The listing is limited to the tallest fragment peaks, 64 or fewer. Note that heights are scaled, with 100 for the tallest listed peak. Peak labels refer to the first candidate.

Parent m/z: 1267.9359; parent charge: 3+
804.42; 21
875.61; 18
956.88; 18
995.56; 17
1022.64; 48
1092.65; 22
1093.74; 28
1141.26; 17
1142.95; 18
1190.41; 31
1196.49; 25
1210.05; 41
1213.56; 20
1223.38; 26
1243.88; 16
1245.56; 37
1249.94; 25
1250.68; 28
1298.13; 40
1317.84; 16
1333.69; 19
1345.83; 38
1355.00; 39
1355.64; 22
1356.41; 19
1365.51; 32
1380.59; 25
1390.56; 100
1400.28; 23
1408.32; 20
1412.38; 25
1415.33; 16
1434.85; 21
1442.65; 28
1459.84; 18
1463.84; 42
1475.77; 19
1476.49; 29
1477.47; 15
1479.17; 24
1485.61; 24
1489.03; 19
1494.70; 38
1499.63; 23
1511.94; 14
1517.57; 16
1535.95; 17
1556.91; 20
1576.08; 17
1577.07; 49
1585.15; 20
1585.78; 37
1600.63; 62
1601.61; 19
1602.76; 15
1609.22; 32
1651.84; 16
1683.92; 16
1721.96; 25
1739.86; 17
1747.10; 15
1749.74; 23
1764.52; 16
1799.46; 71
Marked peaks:
- 804.42: y8
- 875.61: y9
- 1022.64: y10
- 1092.65: b10
- 1093.74: y11
- 1317.84: y13-H2O
- 1345.83: b25-H2O++
- 1355.00: b25++
- 1390.56: b26++
- 1463.84: b27++
- 1485.61: y28++
- 1499.63: b28++
- 1556.91: b29++
- 1600.63: b30++
- 1651.84: b15
- 1721.96: y17
- 1799.46: b34++
Putative peptide: DVFGNVEAFLDSEEVSDLIGSELELAFADSPSDVGK selected as M+1 80%; or DVFGDVEAFLDSEEVSDLIGSELELAFADSPSDVGK 5%
The evidence is split between these peptides.
Observed mass: 3800.786 Da (M+1 peak)

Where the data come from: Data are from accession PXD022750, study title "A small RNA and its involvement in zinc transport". Sample species: Haloferax volcanii. Conditions of this sample: strain: H66; genotype: wild type; material: cells; extract: cytosolic fraction; medium: Hv-Ca medium with uracil; time: exponential phase (OD650 0.6-0.74). The digestion used trypsin. How were the spectra acquired? On LTQ Orbitrap Velos, using CID. Fragment tolerance: 0.5 m/z.